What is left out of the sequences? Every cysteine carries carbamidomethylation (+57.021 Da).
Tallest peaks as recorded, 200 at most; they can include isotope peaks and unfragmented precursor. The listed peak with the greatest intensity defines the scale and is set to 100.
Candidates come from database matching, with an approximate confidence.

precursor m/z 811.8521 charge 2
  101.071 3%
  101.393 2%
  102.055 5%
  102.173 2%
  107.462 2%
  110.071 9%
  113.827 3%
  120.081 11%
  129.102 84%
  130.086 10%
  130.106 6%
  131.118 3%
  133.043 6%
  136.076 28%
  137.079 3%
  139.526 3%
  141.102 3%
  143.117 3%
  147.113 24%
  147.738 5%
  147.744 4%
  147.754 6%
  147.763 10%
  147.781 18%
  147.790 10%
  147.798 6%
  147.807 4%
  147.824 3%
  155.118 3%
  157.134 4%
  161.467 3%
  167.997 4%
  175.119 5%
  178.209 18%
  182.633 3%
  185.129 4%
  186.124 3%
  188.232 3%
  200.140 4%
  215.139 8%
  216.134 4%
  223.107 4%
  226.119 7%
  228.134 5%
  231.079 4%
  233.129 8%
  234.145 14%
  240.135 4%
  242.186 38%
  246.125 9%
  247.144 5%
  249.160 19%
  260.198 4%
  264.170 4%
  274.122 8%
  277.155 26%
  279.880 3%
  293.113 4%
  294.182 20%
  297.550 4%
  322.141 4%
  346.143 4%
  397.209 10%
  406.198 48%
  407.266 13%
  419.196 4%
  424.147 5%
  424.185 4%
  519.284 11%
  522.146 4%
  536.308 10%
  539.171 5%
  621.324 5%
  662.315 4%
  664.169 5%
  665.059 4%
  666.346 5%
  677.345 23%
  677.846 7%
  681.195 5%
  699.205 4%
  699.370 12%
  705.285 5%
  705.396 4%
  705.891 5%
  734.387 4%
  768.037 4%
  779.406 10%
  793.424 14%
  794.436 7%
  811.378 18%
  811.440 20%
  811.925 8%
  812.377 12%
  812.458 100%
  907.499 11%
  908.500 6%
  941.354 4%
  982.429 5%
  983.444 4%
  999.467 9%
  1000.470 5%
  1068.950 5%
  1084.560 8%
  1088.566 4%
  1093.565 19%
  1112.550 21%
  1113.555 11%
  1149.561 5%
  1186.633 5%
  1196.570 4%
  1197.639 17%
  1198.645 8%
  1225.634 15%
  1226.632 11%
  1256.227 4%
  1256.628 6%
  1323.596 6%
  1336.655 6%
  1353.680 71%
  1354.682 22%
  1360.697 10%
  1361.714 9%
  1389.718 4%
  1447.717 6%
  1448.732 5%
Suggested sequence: no reliable match

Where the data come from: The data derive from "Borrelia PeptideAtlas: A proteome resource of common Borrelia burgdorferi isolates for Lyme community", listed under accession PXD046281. This sample is of Borreliella burgdorferi origin. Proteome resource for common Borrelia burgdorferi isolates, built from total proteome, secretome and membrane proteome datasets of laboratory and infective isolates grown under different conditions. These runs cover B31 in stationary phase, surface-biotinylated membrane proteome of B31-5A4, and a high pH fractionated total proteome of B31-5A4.